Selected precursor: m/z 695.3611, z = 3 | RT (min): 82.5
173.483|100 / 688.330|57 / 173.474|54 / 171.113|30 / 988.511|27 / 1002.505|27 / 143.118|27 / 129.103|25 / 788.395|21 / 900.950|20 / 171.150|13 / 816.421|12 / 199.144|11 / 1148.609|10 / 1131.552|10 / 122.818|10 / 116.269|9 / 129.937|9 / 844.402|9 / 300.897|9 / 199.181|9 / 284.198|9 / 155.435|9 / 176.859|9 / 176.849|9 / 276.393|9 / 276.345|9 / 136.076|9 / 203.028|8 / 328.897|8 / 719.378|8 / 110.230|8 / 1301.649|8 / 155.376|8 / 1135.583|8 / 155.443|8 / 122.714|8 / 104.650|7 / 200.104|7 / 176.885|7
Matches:
- AVLLEEQGIEWKPEDTAR (prob. 0.90)
PTMs: none
Elemental formula: C92H146N24O31
Theoretical neutral mass: 2083.0586 Da
Mass error: +1.4 ppm
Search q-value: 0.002
Identified fragments: [(688.33, "y6"), (171.11, "b2"), (1002.51, "y8"), (143.12, "a2"), (900.95, "y15^2"), (816.42, "y7"), (1131.55, "y9"), (844.40, "y14^2"), (284.20, "b3"), (1301.65, "y11")]

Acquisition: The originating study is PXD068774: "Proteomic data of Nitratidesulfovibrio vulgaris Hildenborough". Material from Nitratidesulfovibrio vulgaris str. Hildenborough was analysed. Cell pellets freeze-thaw lysed, deoxycholate, DTT/IAA, in-solution trypsin digestion, BSA spike, C18 ziptip desalting; nanoLC C18 120-min gradient, Orbitrap Fusion positive mode, CID MS2 in ion trap, label-free. The sample: strain: Hildenborough DSM 644; material: whole cell pellet; treatment: no sulfamethoxazole; dose: 0 µM; medium: hydrogen, acetate, sulfate; time: day 31, late stationary phase; extract: tryptic digest of crude extract. The proteins underwent trypsin digestion. Precursors were fragmented using HCD; instrument: Orbitrap Fusion.